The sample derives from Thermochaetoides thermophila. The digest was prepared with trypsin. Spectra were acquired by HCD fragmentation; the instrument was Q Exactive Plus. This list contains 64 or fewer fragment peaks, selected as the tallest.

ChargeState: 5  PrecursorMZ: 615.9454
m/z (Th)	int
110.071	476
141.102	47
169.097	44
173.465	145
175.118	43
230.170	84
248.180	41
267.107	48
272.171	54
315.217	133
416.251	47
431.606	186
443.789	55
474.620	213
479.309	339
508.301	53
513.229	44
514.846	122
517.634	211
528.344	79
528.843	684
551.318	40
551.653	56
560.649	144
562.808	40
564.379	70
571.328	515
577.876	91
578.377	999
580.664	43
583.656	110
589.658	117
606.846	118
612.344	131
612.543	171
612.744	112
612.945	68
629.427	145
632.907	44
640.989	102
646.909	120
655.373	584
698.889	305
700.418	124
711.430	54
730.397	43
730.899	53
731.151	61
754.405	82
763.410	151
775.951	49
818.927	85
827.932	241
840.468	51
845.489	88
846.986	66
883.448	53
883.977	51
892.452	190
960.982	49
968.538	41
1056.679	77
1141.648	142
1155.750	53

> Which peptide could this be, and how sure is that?
(+229.16)-GK(+229.16)ELAVVHEEESPAPAQTDK(+229.16)PR
Assignment confidence: 0.99
Also possible: n/a

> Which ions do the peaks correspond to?
110.071	imm. H
141.102	internal PA-CO
169.097	internal PA
175.118	y1
230.170	intact tag
267.107	internal HE
272.171	y2
315.217	y3++
431.606	b8+++
443.789	b4++
474.620	b9+++
479.309	b5++
513.229	internal PAQTD
517.634	b10+++
528.843	b6++
560.649	b11+++
571.328	y8++
578.377	b7++
589.658	b12+++
606.846	y9++
612.344	precursor-H2O^5
612.543	precursor-NH3^5
612.744	precursor-NH3^5 M+1
612.945	precursor-NH3^5 M+2
629.427	y3
640.989	y15+++
646.909	b8++
655.373	y10++
698.889	y11++
711.430	b9++
754.405	y12-H2O++
763.410	y12++
775.951	b10++
818.927	y13-H2O++
827.932	y13++
840.468	b11++
883.448	y14-H2O++
883.977	b12++
892.452	y14++
960.982	y15++
1056.679	b6
1141.648	y8
1155.750	b7

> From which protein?
Nucleoporin NUP145 (NUP145, G0SAK3, Chaetomium thermophilum), residues 830 to 851.

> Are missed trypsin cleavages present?
Missed cleavage count: 1; located after K2.

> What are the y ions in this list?
y1, y2, y3, y8, y9, y10, y11, y12, y13, y14 and y15.

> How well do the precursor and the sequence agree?
The error is -2.0 ppm relative to the theoretical m/z of 615.9467.